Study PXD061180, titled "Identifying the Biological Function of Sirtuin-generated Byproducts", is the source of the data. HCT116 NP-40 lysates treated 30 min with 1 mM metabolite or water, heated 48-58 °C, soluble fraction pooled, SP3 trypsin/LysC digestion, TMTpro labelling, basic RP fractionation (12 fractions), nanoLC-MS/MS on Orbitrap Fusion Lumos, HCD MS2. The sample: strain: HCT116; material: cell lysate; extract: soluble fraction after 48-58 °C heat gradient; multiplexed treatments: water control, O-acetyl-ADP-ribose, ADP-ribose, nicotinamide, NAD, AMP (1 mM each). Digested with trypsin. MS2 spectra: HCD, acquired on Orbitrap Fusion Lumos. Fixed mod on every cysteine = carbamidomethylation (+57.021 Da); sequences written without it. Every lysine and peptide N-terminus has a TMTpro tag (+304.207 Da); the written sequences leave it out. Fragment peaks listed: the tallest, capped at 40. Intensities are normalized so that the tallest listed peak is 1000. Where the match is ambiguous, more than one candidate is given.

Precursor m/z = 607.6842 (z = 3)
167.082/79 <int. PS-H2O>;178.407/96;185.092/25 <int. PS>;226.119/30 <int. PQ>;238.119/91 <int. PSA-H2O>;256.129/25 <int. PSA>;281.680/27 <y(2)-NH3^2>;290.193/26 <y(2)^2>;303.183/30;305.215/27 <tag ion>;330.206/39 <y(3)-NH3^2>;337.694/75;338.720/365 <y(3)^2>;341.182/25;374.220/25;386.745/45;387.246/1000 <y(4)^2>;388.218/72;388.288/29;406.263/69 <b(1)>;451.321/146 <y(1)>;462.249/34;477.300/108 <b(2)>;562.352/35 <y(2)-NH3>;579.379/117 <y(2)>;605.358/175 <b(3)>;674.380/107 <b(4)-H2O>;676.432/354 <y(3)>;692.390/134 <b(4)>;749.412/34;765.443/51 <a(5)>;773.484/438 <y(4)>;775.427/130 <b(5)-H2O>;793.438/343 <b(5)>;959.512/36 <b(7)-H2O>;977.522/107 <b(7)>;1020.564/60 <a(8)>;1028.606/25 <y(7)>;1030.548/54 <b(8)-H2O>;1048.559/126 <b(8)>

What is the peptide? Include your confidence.
TAQSTPSAPPQK (near certain)